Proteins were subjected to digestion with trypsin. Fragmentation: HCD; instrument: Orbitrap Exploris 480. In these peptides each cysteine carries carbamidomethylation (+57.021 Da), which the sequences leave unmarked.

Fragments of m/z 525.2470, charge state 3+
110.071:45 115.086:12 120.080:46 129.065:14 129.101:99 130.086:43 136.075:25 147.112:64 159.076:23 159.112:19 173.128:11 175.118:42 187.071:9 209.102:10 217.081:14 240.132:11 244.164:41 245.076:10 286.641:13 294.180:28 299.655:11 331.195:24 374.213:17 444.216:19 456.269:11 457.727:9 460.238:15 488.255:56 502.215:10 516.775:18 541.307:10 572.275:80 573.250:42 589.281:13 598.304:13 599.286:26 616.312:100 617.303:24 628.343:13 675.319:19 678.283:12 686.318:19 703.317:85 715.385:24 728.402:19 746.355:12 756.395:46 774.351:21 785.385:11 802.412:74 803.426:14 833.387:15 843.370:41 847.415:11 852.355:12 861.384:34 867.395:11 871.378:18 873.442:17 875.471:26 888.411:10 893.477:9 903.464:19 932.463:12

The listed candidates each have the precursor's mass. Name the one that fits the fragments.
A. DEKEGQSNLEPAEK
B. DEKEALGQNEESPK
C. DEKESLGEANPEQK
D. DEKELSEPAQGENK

B = DEKEALGQNEESPK.

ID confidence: 99%
Marked peaks: 129.101 is y1-H2O; 703.317 is y6; 147.112 is y1; 130.086 is y1-NH3; 573.250 is b5; 244.164 is y2; 331.195 is y3; 871.378 is y8-NH3; 460.238 is y4; 217.081 is a2; 589.281 is y5; 502.215 is b4; 888.411 is y8; 245.076 is b2